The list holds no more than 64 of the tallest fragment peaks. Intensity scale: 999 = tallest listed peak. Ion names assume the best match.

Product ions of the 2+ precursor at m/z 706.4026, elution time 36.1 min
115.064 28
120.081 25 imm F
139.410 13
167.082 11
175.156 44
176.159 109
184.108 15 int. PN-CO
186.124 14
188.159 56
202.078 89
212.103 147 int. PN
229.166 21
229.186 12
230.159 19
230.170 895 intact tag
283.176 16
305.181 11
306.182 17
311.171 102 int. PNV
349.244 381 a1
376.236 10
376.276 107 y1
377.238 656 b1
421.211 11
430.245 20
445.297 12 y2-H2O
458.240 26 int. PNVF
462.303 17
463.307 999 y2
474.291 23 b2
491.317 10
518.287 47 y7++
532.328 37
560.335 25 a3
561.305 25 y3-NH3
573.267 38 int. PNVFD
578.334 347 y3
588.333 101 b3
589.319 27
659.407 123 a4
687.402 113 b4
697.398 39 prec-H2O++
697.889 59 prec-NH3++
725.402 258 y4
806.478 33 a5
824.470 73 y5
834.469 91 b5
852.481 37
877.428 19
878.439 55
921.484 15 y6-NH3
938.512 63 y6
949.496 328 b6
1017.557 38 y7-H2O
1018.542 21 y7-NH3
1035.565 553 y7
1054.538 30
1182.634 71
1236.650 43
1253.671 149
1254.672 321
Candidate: [TMT6plex]-FPNVFDSK[TMT6plex] (confidence 99%)
Mods: a TMT 6/10/11-plex tag on the N-terminus and a TMT 6/10/11-plex tag on K8
Chemical formula: C61[13C]8H104N12[15N]2O17
Monoisotopic mass: 1410.7913 Da
Precursor error: -0.5 ppm
Matched intensity: 81%
Residues the ladder does not order: none

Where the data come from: The sample was sourced from Chryseobacterium sp. P567. The sample: strain: WX1; material: cells; time: 24 h; medium: doxycycline degradation medium. Proteins were proteolysed with trypsin. Recorded with HCD fragmentation (instrument: Orbitrap Exploris 480).